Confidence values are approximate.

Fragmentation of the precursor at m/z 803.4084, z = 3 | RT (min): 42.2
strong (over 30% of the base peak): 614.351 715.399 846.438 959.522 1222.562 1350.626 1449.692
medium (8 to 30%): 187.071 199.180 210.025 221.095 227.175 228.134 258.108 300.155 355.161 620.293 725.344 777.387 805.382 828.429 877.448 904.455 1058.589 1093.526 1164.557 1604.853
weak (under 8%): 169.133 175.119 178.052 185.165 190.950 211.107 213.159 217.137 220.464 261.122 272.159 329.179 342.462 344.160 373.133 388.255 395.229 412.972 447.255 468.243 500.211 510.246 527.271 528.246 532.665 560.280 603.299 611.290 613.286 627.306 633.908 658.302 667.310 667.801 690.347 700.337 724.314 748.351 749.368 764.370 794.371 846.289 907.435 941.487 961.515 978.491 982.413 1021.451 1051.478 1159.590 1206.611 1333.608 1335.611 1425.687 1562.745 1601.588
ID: DALNNVHITDEQVLMTPEQLK [99%]
Modified residues: none | Elemental formula: C103H170N28O36S | Explained intensity: 65% | Cleavages seen: 15 of 20 | Observed mass: 2407.203 Da
Peak labels:
ion	m/z
b12	1350.626
y7	846.438
y8	959.522
y5	614.351
y6	715.399
b11	1222.562
b13	1449.692
y9	1058.589
b8	877.448
LN internal	228.134
y7-H2O	828.429
b13²⁺	725.344
b2	187.071
b10	1093.526
EQ internal	258.108
b3	300.155
PEQ internal	355.161
b12-NH3²⁺	667.310
y3	388.255
b6	627.306
b12-NH3	1333.608
VL internal	213.159
VL-CO internal	185.165
PEQL internal	468.243
b9	978.491
a3	272.159
DEQ internal	373.133
b7	764.370
b5	528.246

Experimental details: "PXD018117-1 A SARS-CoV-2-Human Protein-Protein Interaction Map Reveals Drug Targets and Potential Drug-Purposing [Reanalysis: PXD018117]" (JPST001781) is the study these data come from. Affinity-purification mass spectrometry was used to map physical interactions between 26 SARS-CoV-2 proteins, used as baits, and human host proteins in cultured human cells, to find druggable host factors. Digestion of the proteins employed trypsin. Instrument used: Q Exactive Plus.